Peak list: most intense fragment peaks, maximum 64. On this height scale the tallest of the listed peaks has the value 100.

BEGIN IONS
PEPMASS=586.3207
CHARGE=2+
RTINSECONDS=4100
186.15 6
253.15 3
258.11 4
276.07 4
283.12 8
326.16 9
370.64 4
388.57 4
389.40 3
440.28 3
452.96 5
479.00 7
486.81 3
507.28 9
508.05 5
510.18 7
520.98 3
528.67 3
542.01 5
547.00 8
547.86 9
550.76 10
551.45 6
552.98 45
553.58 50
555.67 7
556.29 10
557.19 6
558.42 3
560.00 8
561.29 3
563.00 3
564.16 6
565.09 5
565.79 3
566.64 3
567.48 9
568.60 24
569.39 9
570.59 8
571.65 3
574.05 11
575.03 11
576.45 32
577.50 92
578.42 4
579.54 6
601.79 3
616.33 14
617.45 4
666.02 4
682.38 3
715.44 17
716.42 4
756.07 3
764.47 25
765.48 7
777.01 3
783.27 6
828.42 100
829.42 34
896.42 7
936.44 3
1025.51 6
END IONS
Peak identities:
mz,ion
276.07,y2 +EK
616.33,y5 +NII
828.42,y7 +PD
507.28,y9²⁺ +GK
550.76,y10²⁺ +S
556.29,b6
783.27,b8 +NI
896.42,b9 +I
1025.51,b10 +E
258.11,y2-H2O
326.16,b4-H2O
577.50,prec-H2O²⁺
617.45,y5 isotope
829.42,y7 isotope
Match: ASGKPDNIIEK
ID confidence: almost certain, 99%
Mods: none
Calculated mass: 1170.6245 Da
Mass error: +2.0 ppm
Explained intensity: 42%
Bonds covered: 7 of 10
Observed mass: 1170.627 Da

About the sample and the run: Protease used: trypsin. Instrument: LTQ Orbitrap (fragmentation by CID). Expect fragment mass errors of up to 0.5 m/z.